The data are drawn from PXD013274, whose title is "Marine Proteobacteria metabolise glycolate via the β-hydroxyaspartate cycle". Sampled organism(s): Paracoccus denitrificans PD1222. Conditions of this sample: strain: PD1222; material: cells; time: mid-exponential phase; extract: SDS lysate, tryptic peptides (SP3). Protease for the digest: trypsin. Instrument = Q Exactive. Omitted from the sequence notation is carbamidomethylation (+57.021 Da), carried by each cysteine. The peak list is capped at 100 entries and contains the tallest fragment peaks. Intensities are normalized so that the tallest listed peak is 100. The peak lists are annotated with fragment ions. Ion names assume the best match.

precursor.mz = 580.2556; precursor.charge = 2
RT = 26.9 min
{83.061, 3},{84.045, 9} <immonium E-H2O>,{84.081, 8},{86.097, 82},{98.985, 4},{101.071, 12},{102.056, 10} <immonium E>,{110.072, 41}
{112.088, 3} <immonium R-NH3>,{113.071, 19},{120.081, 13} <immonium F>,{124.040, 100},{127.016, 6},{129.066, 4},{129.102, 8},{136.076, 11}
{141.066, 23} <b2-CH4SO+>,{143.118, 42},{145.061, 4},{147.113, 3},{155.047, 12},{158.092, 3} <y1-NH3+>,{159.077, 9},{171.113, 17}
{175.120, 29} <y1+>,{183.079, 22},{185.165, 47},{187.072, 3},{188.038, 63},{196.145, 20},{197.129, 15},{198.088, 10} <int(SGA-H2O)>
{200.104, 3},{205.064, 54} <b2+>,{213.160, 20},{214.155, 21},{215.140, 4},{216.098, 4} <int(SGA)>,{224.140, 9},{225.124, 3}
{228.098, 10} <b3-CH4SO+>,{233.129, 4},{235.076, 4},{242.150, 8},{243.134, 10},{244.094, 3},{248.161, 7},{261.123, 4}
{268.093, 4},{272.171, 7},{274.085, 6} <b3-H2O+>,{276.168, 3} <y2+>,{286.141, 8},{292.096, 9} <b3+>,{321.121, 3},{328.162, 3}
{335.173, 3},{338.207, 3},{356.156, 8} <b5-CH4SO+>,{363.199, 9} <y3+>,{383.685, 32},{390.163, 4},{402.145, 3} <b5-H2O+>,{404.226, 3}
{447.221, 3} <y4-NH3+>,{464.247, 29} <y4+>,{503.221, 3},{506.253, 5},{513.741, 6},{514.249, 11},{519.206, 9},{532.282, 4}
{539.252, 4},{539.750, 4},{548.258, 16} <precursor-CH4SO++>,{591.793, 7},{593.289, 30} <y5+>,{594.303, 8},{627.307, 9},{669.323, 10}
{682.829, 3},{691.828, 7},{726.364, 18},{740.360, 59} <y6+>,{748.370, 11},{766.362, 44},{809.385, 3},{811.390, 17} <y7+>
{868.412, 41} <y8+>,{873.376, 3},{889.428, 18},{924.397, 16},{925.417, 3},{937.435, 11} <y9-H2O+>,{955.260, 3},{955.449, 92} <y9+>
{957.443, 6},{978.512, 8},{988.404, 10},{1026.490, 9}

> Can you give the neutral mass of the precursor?
Neutral mass = 2 × (m/z − 1.00728) = 1158.497 Da.

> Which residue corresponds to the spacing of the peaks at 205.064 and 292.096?
The difference is 87.032, which corresponds to serine (S), residue mass 87.032.

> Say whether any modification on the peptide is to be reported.
Yes, list oxidation on M2.

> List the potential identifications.
GM(ox)SGAFETSTR
Chance of being right: 0.99
Probable co-eluting peptide: QLLEAGVHYGHQTQR, 3+, precursor 579.63. Ions: b2+ 242.15, y3+ 404.23, y4+ 532.28, y6+ 726.36, y7+ 889.43, y8+ 1026.49